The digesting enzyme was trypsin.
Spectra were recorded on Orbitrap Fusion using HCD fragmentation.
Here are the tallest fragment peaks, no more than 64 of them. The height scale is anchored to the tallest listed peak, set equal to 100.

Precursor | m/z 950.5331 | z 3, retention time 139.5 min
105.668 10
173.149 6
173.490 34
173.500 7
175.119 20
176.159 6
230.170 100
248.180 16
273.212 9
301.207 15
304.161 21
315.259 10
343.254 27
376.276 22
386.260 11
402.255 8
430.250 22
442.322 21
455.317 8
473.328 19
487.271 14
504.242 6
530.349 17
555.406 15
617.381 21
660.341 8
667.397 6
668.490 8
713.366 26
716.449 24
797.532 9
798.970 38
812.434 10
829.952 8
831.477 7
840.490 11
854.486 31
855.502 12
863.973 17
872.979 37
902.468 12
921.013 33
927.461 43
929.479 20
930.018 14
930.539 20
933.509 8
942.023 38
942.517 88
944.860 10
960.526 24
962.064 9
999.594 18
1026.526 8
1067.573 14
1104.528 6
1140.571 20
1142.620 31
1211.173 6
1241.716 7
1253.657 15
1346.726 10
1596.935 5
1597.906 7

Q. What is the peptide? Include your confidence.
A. [TMT6plex]-AEGPEVDVNLPK[TMT6plex]PDVDVSGPK[TMT6plex]
Certainty: 99%

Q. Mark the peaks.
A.
ion	m/z
cleaved tag	230.170
a1+	273.212
b1+	301.207
y1+	376.276
a2+	402.255
b2+	430.250
y2-H2O+	455.317
y2+	473.328
b3+	487.271
y3+	530.349
y4+	617.381
int. PK[TMT6plex]PD	667.397
b5+	713.366
y5+	716.449
y11++	798.970
b6+	812.434
y6+	831.477
b12++	854.486
b7+	927.461
y7+	930.539
precursor-NH3+++	944.860
b14++	960.526
y14++	962.064
b8+	1026.526
b16++	1067.573
b9+	1140.571
y9+	1142.620
b10+	1253.657
y11+	1596.935